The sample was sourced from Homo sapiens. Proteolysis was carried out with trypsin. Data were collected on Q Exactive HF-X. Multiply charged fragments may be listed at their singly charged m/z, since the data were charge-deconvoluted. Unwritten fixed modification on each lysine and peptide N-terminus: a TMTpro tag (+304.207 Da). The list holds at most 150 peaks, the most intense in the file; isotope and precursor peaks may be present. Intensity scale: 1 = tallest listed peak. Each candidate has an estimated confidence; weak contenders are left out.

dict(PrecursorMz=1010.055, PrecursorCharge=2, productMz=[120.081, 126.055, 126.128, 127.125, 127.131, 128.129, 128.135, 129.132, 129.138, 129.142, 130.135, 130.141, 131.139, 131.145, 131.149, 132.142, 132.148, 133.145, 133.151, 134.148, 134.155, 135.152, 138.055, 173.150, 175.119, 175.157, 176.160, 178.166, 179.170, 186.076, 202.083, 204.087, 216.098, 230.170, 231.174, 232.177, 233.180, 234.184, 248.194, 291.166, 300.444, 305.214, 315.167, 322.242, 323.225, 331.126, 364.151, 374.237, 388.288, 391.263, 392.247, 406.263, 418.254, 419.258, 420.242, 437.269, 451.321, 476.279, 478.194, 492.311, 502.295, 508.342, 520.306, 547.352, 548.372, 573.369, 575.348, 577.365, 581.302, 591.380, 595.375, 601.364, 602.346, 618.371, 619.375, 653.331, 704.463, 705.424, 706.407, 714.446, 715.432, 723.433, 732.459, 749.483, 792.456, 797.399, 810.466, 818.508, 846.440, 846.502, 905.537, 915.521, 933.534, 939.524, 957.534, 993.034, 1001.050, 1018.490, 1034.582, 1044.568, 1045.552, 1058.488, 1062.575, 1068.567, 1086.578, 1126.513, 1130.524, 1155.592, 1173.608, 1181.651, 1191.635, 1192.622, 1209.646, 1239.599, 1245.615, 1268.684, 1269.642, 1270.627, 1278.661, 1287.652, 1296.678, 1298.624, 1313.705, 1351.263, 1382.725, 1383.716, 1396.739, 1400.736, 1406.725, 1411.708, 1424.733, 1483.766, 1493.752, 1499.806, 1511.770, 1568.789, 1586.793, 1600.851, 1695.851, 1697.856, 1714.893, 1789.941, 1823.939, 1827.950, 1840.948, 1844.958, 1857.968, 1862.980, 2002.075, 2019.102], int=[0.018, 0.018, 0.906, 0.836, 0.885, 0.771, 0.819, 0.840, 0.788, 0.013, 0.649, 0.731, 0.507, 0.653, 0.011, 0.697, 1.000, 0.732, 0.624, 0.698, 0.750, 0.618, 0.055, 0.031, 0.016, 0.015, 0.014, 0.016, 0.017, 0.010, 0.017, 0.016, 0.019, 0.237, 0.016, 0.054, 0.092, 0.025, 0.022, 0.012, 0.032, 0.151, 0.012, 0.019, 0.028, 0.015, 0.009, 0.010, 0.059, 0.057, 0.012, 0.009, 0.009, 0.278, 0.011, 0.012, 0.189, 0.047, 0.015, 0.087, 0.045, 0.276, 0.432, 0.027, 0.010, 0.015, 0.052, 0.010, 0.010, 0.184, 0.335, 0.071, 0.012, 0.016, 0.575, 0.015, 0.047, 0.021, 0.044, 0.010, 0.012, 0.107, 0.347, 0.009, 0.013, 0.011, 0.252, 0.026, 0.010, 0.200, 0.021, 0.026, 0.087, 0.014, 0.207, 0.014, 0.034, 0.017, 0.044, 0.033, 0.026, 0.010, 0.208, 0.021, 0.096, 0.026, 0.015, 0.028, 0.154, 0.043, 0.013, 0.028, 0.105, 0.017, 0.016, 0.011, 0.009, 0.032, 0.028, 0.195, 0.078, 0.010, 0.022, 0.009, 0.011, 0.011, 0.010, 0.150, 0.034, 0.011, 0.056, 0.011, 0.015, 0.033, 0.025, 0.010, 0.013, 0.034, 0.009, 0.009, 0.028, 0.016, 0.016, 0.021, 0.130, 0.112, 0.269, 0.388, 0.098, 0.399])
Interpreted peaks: 451.321 y1, 508.342 y2, 595.375 y3, 723.433 y4, 810.466 y5, 957.534 y6, 1086.578 y7, 1173.608 y8, 1287.652 y9, 1400.736 y10, 1499.806 y11, 1600.851 y12, 419.258 b1, 520.306 b2, 619.375 b3, 732.459 b4, 846.502 b5, 933.534 b6, 1062.575 b7, 1209.646 b8, 1296.678 b9, 1424.733 b10, 1511.770 b11, 1568.789 b12, 577.365 y3-H2O, 705.424 y4-H2O, 706.407 y4-NH3, 792.456 y5-H2O, 939.524 y6-H2O, 1068.567 y7-H2O, 1155.592 y8-H2O, 1269.642 y9-H2O, 1270.627 y9-NH3, 1382.725 y10-H2O, 1383.716 y10-NH3, 502.295 b2-H2O, 601.364 b3-H2O, 602.346 b3-NH3, 714.446 b4-H2O, 715.432 b4-NH3, 915.521 b6-H2O, 1044.568 b7-H2O, 1045.552 b7-NH3, 1191.635 b8-H2O, 1192.622 b8-NH3, 1278.661 b9-H2O, 1406.725 b10-H2O, 1493.752 b11-H2O, 391.263 a1, 492.311 a2, 591.380 a3, 704.463 a4, 818.508 a5, 905.537 a6, 1034.582 a7, 1181.651 a8, 1268.684 a9, 1396.739 a10, 1483.766 a11, 1001.050 precursor-H2O(2+), 2019.102 precursor, 202.083 NS internal, 216.098 SQ internal, 315.167 INS internal, 331.126 NSE internal, 364.151 SEF internal, 478.194 NSEF internal, 120.081 immonium F, 305.214 whole tag, 126.128 reporter, 127.125 reporter, 127.131 reporter, 128.129 reporter, 128.135 reporter, 129.132 reporter, 129.138 reporter, 129.142 reporter, 130.135 reporter, 130.141 reporter, 131.139 reporter, 131.145 reporter, 131.149 reporter, 132.142 reporter, 132.148 reporter, 133.145 reporter, 133.151 reporter, 134.148 reporter, 134.155 reporter, 135.152 reporter
Ranked matches:
* NTVINSEFSQSGK (0.99)
PTMs: only the fixed ones | Intensity explained: 89% | Cleavages seen: 12 of 12 | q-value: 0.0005